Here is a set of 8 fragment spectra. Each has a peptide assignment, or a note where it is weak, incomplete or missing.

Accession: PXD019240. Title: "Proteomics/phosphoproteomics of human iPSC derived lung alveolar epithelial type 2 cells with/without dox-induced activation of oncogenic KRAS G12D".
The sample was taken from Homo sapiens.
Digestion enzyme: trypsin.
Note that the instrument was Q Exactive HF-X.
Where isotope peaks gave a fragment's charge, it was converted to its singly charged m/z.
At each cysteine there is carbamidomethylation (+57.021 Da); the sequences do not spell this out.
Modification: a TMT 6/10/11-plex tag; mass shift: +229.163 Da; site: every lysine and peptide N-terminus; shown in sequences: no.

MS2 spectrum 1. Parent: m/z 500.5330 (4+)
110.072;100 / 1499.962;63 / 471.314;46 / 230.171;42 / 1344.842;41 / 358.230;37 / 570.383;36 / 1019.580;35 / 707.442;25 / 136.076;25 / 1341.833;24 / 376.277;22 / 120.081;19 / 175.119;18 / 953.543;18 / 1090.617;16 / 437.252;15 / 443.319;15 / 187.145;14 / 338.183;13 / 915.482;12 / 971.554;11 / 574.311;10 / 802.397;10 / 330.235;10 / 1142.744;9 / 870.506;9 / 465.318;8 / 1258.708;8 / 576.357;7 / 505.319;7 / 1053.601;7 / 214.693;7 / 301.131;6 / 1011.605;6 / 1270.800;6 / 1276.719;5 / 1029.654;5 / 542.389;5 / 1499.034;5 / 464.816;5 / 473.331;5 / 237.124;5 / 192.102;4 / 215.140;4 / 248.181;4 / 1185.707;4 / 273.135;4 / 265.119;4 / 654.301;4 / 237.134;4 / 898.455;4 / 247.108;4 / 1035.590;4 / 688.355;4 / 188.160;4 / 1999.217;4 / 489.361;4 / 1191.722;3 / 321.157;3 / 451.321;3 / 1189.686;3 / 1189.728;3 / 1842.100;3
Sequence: GAIVHYTILNNHVYR
Confidence: near certain, 99%
Modified residues: only the fixed ones | Monoisotopic mass: 1998.1002 Da | Share of listed intensity explained: 59% | Order taken from the database: G1-A2
Fragment assignments:
110.072;100 (immonium H) / 1499.962;63 (unassigned) / 471.314;46 (b3) / 230.171;42 (cleaved tag) / 1344.842;41 (unassigned) / 358.230;37 (b2) / 570.383;36 (b4) / 1019.580;35 (unassigned) / 707.442;25 (b5) / 136.076;25 (immonium Y) / 1341.833;24 (unassigned) / 376.277;22 (unassigned) / 120.081;19 (unassigned) / 175.119;18 (y1) / 953.543;18 (b7-H2O) / 1090.617;16 (unassigned) / 437.252;15 (y3) / 443.319;15 (a3) / 187.145;14 (int. TI-CO) / 338.183;13 (y2) / 915.482;12 (y7) / 971.554;11 (b7) / 574.311;10 (y4) / 802.397;10 (y6) / 330.235;10 (a2) / 1142.744;9 (unassigned) / 870.506;9 (b6) / 465.318;8 (unassigned) / 1258.708;8 (unassigned) / 576.357;7 (unassigned) / 505.319;7 (unassigned) / 1053.601;7 (unassigned) / 214.693;7 (unassigned) / 301.131;6 (int. HY) / 1011.605;6 (unassigned) / 1270.800;6 (unassigned) / 1276.719;5 (unassigned) / 1029.654;5 (unassigned) / 542.389;5 (a4) / 1499.034;5 (unassigned) / 464.816;5 (unassigned) / 473.331;5 (unassigned) / 237.124;5 (int. YT-CO) / 192.102;4 (unassigned) / 215.140;4 (int. TI) / 248.181;4 (unassigned) / 1185.707;4 (unassigned) / 273.135;4 (int. HY-CO) / 265.119;4 (int. YT) / 654.301;4 (unassigned) / 237.134;4 (int. VH) / 898.455;4 (y7-NH3) / 247.108;4 (int. YT-H2O) / 1035.590;4 (unassigned) / 688.355;4 (y5) / 188.160;4 (unassigned) / 1999.217;4 (unassigned) / 489.361;4 (unassigned) / 1191.722;3 (unassigned) / 321.157;3 (y2-NH3) / 451.321;3 (unassigned) / 1189.686;3 (unassigned) / 1189.728;3 (unassigned) / 1842.100;3 (unassigned)

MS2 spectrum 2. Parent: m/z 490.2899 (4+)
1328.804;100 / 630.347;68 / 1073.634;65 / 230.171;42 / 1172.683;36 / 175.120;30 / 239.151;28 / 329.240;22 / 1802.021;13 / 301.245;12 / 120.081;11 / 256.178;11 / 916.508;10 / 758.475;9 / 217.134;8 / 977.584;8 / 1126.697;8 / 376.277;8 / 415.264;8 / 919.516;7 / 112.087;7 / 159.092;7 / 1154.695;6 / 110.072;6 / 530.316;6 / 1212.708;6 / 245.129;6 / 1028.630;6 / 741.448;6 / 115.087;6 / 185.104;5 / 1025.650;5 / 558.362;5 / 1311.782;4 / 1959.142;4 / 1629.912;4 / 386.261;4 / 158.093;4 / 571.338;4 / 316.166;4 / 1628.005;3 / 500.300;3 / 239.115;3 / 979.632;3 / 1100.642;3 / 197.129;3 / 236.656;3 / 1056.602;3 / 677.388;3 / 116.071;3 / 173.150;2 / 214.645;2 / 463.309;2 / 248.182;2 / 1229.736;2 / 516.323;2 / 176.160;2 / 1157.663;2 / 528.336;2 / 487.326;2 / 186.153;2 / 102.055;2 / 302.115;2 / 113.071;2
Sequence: VWDVRPFAPKER
Confidence: near certain, 99%
Modified residues: only the fixed ones | Monoisotopic mass: 1957.1303 Da | Share of listed intensity explained: 67% | Order taken from the database: W2-D3, P6-F7, P9-E11
Fragment assignments:
1328.804;100 (y9) / 630.347;68 (b3) / 1073.634;65 (y7) / 230.171;42 (cleaved tag) / 1172.683;36 (unassigned) / 175.120;30 (y1) / 239.151;28 (unassigned) / 329.240;22 (b1) / 1802.021;13 (unassigned) / 301.245;12 (a1) / 120.081;11 (immonium F) / 256.178;11 (int. VR) / 916.508;10 (unassigned) / 758.475;9 (y4) / 217.134;8 (int. PF-CO) / 977.584;8 (unassigned) / 1126.697;8 (unassigned) / 376.277;8 (unassigned) / 415.264;8 (y5++) / 919.516;7 (unassigned) / 112.087;7 (immonium R-NH3) / 159.092;7 (immonium W) / 1154.695;6 (unassigned) / 110.072;6 (unassigned) / 530.316;6 (unassigned) / 1212.708;6 (y8-NH3) / 245.129;6 (int. PF) / 1028.630;6 (unassigned) / 741.448;6 (y4-NH3) / 115.087;6 (unassigned) / 185.104;5 (unassigned) / 1025.650;5 (unassigned) / 558.362;5 (unassigned) / 1311.782;4 (y9-NH3) / 1959.142;4 (unassigned) / 1629.912;4 (y11) / 386.261;4 (unassigned) / 158.093;4 (y1-NH3) / 571.338;4 (unassigned) / 316.166;4 (int. PFA) / 1628.005;3 (unassigned) / 500.300;3 (int. VRPF) / 239.115;3 (unassigned) / 979.632;3 (unassigned) / 1100.642;3 (unassigned) / 197.129;3 (unassigned) / 236.656;3 (unassigned) / 1056.602;3 (y7-NH3) / 677.388;3 (unassigned) / 116.071;3 (unassigned) / 173.150;2 (unassigned) / 214.645;2 (unassigned) / 463.309;2 (unassigned) / 248.182;2 (unassigned) / 1229.736;2 (y8) / 516.323;2 (unassigned) / 176.160;2 (unassigned) / 1157.663;2 (unassigned) / 528.336;2 (unassigned) / 487.326;2 (a2) / 186.153;2 (unassigned) / 102.055;2 (immonium E) / 302.115;2 (int. WD) / 113.071;2 (unassigned)

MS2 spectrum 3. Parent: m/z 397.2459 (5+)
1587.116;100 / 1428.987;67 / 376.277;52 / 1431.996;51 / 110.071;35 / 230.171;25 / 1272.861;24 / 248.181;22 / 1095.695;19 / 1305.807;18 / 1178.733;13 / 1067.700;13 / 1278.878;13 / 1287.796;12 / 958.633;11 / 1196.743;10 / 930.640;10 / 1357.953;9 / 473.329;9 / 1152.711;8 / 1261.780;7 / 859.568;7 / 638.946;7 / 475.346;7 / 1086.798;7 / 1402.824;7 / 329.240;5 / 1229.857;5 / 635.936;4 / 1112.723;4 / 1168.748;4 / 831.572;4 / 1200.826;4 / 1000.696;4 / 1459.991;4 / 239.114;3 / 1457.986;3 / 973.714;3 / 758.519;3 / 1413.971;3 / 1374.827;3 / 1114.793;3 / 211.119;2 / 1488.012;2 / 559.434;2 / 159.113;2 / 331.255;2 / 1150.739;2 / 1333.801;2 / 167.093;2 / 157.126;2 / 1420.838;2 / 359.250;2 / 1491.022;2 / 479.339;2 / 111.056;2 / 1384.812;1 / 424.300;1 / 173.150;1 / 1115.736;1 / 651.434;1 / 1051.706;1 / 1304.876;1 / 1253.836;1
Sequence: GKGLGYAQYLPK
Confidence: toss-up, 60%
Fragment assignments:
1587.116;100 (unassigned) / 1428.987;67 (unassigned) / 376.277;52 (y1) / 1431.996;51 (unassigned) / 110.071;35 (unassigned) / 230.171;25 (cleaved tag) / 1272.861;24 (unassigned) / 248.181;22 (unassigned) / 1095.695;19 (unassigned) / 1305.807;18 (unassigned) / 1178.733;13 (unassigned) / 1067.700;13 (unassigned) / 1278.878;13 (unassigned) / 1287.796;12 (unassigned) / 958.633;11 (unassigned) / 1196.743;10 (unassigned) / 930.640;10 (unassigned) / 1357.953;9 (unassigned) / 473.329;9 (y2) / 1152.711;8 (unassigned) / 1261.780;7 (unassigned) / 859.568;7 (unassigned) / 638.946;7 (unassigned) / 475.346;7 (unassigned) / 1086.798;7 (unassigned) / 1402.824;7 (unassigned) / 329.240;5 (unassigned) / 1229.857;5 (unassigned) / 635.936;4 (unassigned) / 1112.723;4 (unassigned) / 1168.748;4 (unassigned) / 831.572;4 (unassigned) / 1200.826;4 (unassigned) / 1000.696;4 (unassigned) / 1459.991;4 (unassigned) / 239.114;3 (unassigned) / 1457.986;3 (unassigned) / 973.714;3 (unassigned) / 758.519;3 (unassigned) / 1413.971;3 (unassigned) / 1374.827;3 (unassigned) / 1114.793;3 (unassigned) / 211.119;2 (unassigned) / 1488.012;2 (unassigned) / 559.434;2 (unassigned) / 159.113;2 (unassigned) / 331.255;2 (unassigned) / 1150.739;2 (unassigned) / 1333.801;2 (unassigned) / 167.093;2 (unassigned) / 157.126;2 (unassigned) / 1420.838;2 (unassigned) / 359.250;2 (y1-NH3) / 1491.022;2 (unassigned) / 479.339;2 (unassigned) / 111.056;2 (unassigned) / 1384.812;1 (unassigned) / 424.300;1 (unassigned) / 173.150;1 (unassigned) / 1115.736;1 (unassigned) / 651.434;1 (unassigned) / 1051.706;1 (unassigned) / 1304.876;1 (unassigned) / 1253.836;1 (unassigned)

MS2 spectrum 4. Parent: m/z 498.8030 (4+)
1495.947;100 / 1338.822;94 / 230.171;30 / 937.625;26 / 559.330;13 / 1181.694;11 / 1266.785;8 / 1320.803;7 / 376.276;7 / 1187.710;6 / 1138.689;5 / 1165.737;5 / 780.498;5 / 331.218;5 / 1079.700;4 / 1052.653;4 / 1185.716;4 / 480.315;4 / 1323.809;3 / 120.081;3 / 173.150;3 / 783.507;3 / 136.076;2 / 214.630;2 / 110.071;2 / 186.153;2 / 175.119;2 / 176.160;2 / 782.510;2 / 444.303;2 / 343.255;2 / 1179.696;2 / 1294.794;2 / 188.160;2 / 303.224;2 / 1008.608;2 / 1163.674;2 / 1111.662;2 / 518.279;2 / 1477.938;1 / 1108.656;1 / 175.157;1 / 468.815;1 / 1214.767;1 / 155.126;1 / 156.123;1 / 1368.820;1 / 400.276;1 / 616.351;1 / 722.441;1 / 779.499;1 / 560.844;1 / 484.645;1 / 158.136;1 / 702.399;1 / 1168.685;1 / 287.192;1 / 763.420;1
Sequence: IHLEKYPNYK
Confidence: very likely, 90%
Modified residues: only the fixed ones | Monoisotopic mass: 1991.1813 Da | Share of listed intensity explained: 13% | Order taken from the database: L3-E4, Y6-Y9
Fragment assignments:
1495.947;100 (unassigned) / 1338.822;94 (unassigned) / 230.171;30 (cleaved tag) / 937.625;26 (unassigned) / 559.330;13 (unassigned) / 1181.694;11 (unassigned) / 1266.785;8 (unassigned) / 1320.803;7 (unassigned) / 376.276;7 (y1) / 1187.710;6 (unassigned) / 1138.689;5 (unassigned) / 1165.737;5 (unassigned) / 780.498;5 (unassigned) / 331.218;5 (unassigned) / 1079.700;4 (b5) / 1052.653;4 (unassigned) / 1185.716;4 (unassigned) / 480.315;4 (b2) / 1323.809;3 (unassigned) / 120.081;3 (unassigned) / 173.150;3 (unassigned) / 783.507;3 (unassigned) / 136.076;2 (immonium Y) / 214.630;2 (unassigned) / 110.071;2 (immonium H) / 186.153;2 (unassigned) / 175.119;2 (unassigned) / 176.160;2 (unassigned) / 782.510;2 (unassigned) / 444.303;2 (unassigned) / 343.255;2 (b1) / 1179.696;2 (unassigned) / 1294.794;2 (unassigned) / 188.160;2 (unassigned) / 303.224;2 (unassigned) / 1008.608;2 (unassigned) / 1163.674;2 (unassigned) / 1111.662;2 (unassigned) / 518.279;2 (unassigned) / 1477.938;1 (unassigned) / 1108.656;1 (unassigned) / 175.157;1 (unassigned) / 468.815;1 (unassigned) / 1214.767;1 (unassigned) / 155.126;1 (unassigned) / 156.123;1 (unassigned) / 1368.820;1 (unassigned) / 400.276;1 (unassigned) / 616.351;1 (unassigned) / 722.441;1 (b4) / 779.499;1 (unassigned) / 560.844;1 (unassigned) / 484.645;1 (unassigned) / 158.136;1 (unassigned) / 702.399;1 (unassigned) / 1168.685;1 (unassigned) / 287.192;1 (unassigned) / 763.420;1 (unassigned)

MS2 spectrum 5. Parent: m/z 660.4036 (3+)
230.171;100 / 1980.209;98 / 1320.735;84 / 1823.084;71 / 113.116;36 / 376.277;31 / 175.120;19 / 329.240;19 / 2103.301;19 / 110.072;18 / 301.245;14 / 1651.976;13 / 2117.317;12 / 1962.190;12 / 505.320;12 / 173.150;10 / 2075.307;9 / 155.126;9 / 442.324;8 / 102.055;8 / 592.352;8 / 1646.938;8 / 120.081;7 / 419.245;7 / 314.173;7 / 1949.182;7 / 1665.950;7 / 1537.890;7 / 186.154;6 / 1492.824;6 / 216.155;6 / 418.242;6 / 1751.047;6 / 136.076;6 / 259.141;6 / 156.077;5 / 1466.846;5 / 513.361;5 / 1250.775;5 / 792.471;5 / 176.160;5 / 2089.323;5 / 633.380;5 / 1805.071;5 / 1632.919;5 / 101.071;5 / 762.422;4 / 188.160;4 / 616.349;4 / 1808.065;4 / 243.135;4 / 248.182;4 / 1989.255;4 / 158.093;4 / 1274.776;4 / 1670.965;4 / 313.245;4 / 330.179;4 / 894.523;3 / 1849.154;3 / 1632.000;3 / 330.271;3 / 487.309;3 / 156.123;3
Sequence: VLASEKTSLSEK
Confidence: near certain, 99%
Modified residues: only the fixed ones | Monoisotopic mass: 1978.1919 Da | Share of listed intensity explained: 28% | Order taken from the database: S4-E5, K6-T7
Fragment assignments:
230.171;100 (cleaved tag) / 1980.209;98 (unassigned) / 1320.735;84 (unassigned) / 1823.084;71 (unassigned) / 113.116;36 (unassigned) / 376.277;31 (y1) / 175.120;19 (unassigned) / 329.240;19 (b1) / 2103.301;19 (unassigned) / 110.072;18 (unassigned) / 301.245;14 (a1) / 1651.976;13 (unassigned) / 2117.317;12 (unassigned) / 1962.190;12 (unassigned) / 505.320;12 (y2) / 173.150;10 (unassigned) / 2075.307;9 (unassigned) / 155.126;9 (unassigned) / 442.324;8 (b2) / 102.055;8 (immonium E) / 592.352;8 (y3) / 1646.938;8 (unassigned) / 120.081;7 (unassigned) / 419.245;7 (unassigned) / 314.173;7 (unassigned) / 1949.182;7 (unassigned) / 1665.950;7 (unassigned) / 1537.890;7 (y10) / 186.154;6 (unassigned) / 1492.824;6 (unassigned) / 216.155;6 (unassigned) / 418.242;6 (unassigned) / 1751.047;6 (unassigned) / 136.076;6 (unassigned) / 259.141;6 (unassigned) / 156.077;5 (unassigned) / 1466.846;5 (y9) / 513.361;5 (b3) / 1250.775;5 (y7) / 792.471;5 (y5) / 176.160;5 (unassigned) / 2089.323;5 (unassigned) / 633.380;5 (unassigned) / 1805.071;5 (unassigned) / 1632.919;5 (unassigned) / 101.071;5 (unassigned) / 762.422;4 (unassigned) / 188.160;4 (unassigned) / 616.349;4 (unassigned) / 1808.065;4 (unassigned) / 243.135;4 (unassigned) / 248.182;4 (unassigned) / 1989.255;4 (unassigned) / 158.093;4 (unassigned) / 1274.776;4 (b8) / 1670.965;4 (unassigned) / 313.245;4 (unassigned) / 330.179;4 (unassigned) / 894.523;3 (unassigned) / 1849.154;3 (unassigned) / 1632.000;3 (unassigned) / 330.271;3 (unassigned) / 487.309;3 (y2-H2O) / 156.123;3 (unassigned)

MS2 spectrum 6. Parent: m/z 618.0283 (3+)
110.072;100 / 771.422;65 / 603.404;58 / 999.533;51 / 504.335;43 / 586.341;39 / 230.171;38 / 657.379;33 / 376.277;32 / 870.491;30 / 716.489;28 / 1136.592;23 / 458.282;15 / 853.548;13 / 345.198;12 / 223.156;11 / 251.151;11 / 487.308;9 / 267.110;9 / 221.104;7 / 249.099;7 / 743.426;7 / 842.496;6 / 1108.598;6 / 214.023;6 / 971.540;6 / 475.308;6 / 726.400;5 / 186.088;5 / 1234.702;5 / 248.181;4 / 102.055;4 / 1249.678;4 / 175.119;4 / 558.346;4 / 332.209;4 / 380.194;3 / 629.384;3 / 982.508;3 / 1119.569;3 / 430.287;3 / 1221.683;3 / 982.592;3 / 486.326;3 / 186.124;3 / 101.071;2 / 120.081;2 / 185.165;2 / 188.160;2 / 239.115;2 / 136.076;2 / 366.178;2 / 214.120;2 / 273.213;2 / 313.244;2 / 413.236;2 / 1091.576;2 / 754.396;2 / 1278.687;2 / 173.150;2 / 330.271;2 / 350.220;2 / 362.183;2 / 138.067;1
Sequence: DLQANVEHLVQK
Confidence: near certain, 99%
Modified residues: only the fixed ones | Monoisotopic mass: 1851.0620 Da | Share of listed intensity explained: 92% | Order taken from the database: none
Fragment assignments:
110.072;100 (immonium H) / 771.422;65 (b5) / 603.404;58 (y3) / 999.533;51 (b7) / 504.335;43 (y2) / 586.341;39 (b3) / 230.171;38 (cleaved tag) / 657.379;33 (b4) / 376.277;32 (y1) / 870.491;30 (b6) / 716.489;28 (y4) / 1136.592;23 (b8) / 458.282;15 (b2) / 853.548;13 (y5) / 345.198;12 (b1) / 223.156;11 (int. HL-CO) / 251.151;11 (int. HL) / 487.308;9 (y2-NH3) / 267.110;9 (int. EH) / 221.104;7 (unassigned) / 249.099;7 (int. EH-H2O) / 743.426;7 (a5) / 842.496;6 (a6) / 1108.598;6 (a8) / 214.023;6 (unassigned) / 971.540;6 (a7) / 475.308;6 (unassigned) / 726.400;5 (unassigned) / 186.088;5 (int. AN) / 1234.702;5 (unassigned) / 248.181;4 (unassigned) / 102.055;4 (immonium E) / 1249.678;4 (b9) / 175.119;4 (unassigned) / 558.346;4 (a3) / 332.209;4 (unassigned) / 380.194;3 (int. EHL) / 629.384;3 (a4) / 982.508;3 (b7-NH3) / 1119.569;3 (b8-NH3) / 430.287;3 (a2) / 1221.683;3 (a9) / 982.592;3 (y6) / 486.326;3 (y2-H2O) / 186.124;3 (int. NV-CO) / 101.071;2 (immonium Q) / 120.081;2 (unassigned) / 185.165;2 (unassigned) / 188.160;2 (unassigned) / 239.115;2 (int. EH-CO) / 136.076;2 (unassigned) / 366.178;2 (int. VEH) / 214.120;2 (int. NV) / 273.213;2 (unassigned) / 313.244;2 (unassigned) / 413.236;2 (unassigned) / 1091.576;2 (unassigned) / 754.396;2 (b5-NH3) / 1278.687;2 (unassigned) / 173.150;2 (unassigned) / 330.271;2 (unassigned) / 350.220;2 (int. HLV) / 362.183;2 (int. EHL-H2O) / 138.067;1 (unassigned)

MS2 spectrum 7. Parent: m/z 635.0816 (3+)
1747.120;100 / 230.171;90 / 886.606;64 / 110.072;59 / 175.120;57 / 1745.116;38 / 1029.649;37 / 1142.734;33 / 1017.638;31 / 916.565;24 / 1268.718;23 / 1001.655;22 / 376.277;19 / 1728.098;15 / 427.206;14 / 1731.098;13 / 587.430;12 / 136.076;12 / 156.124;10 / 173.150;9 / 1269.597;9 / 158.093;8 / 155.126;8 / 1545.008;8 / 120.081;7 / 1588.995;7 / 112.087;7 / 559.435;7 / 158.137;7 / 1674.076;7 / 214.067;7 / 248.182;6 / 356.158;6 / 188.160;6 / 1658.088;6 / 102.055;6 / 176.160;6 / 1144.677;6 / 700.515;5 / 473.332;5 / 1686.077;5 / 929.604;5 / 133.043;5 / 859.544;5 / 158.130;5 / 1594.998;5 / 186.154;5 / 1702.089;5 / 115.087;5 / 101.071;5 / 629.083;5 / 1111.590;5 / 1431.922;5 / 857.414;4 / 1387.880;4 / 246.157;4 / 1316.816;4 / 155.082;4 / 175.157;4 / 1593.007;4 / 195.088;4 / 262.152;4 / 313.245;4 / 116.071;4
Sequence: KLTTDGKLIAR
Confidence: near certain, 99%
Modified residues: only the fixed ones | Monoisotopic mass: 1902.2235 Da | Share of listed intensity explained: 34% | Order taken from the database: T3-D5, G6-K7
Fragment assignments:
1747.120;100 (unassigned) / 230.171;90 (cleaved tag) / 886.606;64 (y6) / 110.072;59 (unassigned) / 175.120;57 (y1) / 1745.116;38 (unassigned) / 1029.649;37 (unassigned) / 1142.734;33 (unassigned) / 1017.638;31 (b5) / 916.565;24 (unassigned) / 1268.718;23 (unassigned) / 1001.655;22 (unassigned) / 376.277;19 (unassigned) / 1728.098;15 (unassigned) / 427.206;14 (unassigned) / 1731.098;13 (unassigned) / 587.430;12 (b1) / 136.076;12 (unassigned) / 156.124;10 (unassigned) / 173.150;9 (unassigned) / 1269.597;9 (unassigned) / 158.093;8 (y1-NH3) / 155.126;8 (unassigned) / 1545.008;8 (b8) / 120.081;7 (unassigned) / 1588.995;7 (unassigned) / 112.087;7 (immonium R-NH3) / 559.435;7 (a1) / 158.137;7 (unassigned) / 1674.076;7 (unassigned) / 214.067;7 (unassigned) / 248.182;6 (unassigned) / 356.158;6 (unassigned) / 188.160;6 (unassigned) / 1658.088;6 (b9) / 102.055;6 (unassigned) / 176.160;6 (unassigned) / 1144.677;6 (unassigned) / 700.515;5 (b2) / 473.332;5 (unassigned) / 1686.077;5 (unassigned) / 929.604;5 (unassigned) / 133.043;5 (unassigned) / 859.544;5 (unassigned) / 158.130;5 (unassigned) / 1594.998;5 (unassigned) / 186.154;5 (unassigned) / 1702.089;5 (unassigned) / 115.087;5 (unassigned) / 101.071;5 (unassigned) / 629.083;5 (p-H2O+++) / 1111.590;5 (unassigned) / 1431.922;5 (b7) / 857.414;4 (unassigned) / 1387.880;4 (unassigned) / 246.157;4 (y2) / 1316.816;4 (y10) / 155.082;4 (unassigned) / 175.157;4 (unassigned) / 1593.007;4 (unassigned) / 195.088;4 (unassigned) / 262.152;4 (unassigned) / 313.245;4 (unassigned) / 116.071;4 (unassigned)

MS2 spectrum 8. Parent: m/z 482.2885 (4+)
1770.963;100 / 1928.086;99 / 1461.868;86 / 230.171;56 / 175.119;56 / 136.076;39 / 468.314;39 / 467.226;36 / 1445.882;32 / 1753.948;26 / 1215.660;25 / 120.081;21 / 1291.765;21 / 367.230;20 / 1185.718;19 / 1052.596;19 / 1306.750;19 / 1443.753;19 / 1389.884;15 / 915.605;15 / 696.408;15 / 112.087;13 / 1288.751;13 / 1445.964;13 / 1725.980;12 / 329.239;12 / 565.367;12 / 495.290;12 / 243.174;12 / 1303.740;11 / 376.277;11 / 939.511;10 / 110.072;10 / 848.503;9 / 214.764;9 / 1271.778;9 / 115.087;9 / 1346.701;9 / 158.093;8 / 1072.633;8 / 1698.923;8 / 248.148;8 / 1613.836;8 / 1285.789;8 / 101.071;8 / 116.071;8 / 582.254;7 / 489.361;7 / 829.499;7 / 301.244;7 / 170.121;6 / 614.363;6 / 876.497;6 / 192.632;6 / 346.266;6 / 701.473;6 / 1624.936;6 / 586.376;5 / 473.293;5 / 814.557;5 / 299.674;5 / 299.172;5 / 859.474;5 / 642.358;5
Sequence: HQFVLSRPQDLK
Confidence: very likely, 90%
Modified residues: only the fixed ones | Monoisotopic mass: 1925.1253 Da | Share of listed intensity explained: 19% | Order taken from the database: S6-R7, P8-D10
Fragment assignments:
1770.963;100 (unassigned) / 1928.086;99 (unassigned) / 1461.868;86 (unassigned) / 230.171;56 (cleaved tag) / 175.119;56 (unassigned) / 136.076;39 (unassigned) / 468.314;39 (unassigned) / 467.226;36 (unassigned) / 1445.882;32 (unassigned) / 1753.948;26 (unassigned) / 1215.660;25 (unassigned) / 120.081;21 (immonium F) / 1291.765;21 (unassigned) / 367.230;20 (b1) / 1185.718;19 (y8) / 1052.596;19 (unassigned) / 1306.750;19 (unassigned) / 1443.753;19 (unassigned) / 1389.884;15 (unassigned) / 915.605;15 (unassigned) / 696.408;15 (unassigned) / 112.087;13 (immonium R-NH3) / 1288.751;13 (unassigned) / 1445.964;13 (unassigned) / 1725.980;12 (unassigned) / 329.239;12 (unassigned) / 565.367;12 (unassigned) / 495.290;12 (b2) / 243.174;12 (unassigned) / 1303.740;11 (unassigned) / 376.277;11 (y1) / 939.511;10 (unassigned) / 110.072;10 (immonium H) / 848.503;9 (unassigned) / 214.764;9 (unassigned) / 1271.778;9 (unassigned) / 115.087;9 (unassigned) / 1346.701;9 (unassigned) / 158.093;8 (unassigned) / 1072.633;8 (y7) / 1698.923;8 (unassigned) / 248.148;8 (b2++) / 1613.836;8 (unassigned) / 1285.789;8 (unassigned) / 101.071;8 (immonium Q) / 116.071;8 (unassigned) / 582.254;7 (unassigned) / 489.361;7 (y2) / 829.499;7 (y5) / 301.244;7 (unassigned) / 170.121;6 (unassigned) / 614.363;6 (a3) / 876.497;6 (unassigned) / 192.632;6 (unassigned) / 346.266;6 (unassigned) / 701.473;6 (unassigned) / 1624.936;6 (unassigned) / 586.376;5 (y3-H2O) / 473.293;5 (unassigned) / 814.557;5 (unassigned) / 299.674;5 (unassigned) / 299.172;5 (unassigned) / 859.474;5 (unassigned) / 642.358;5 (b3)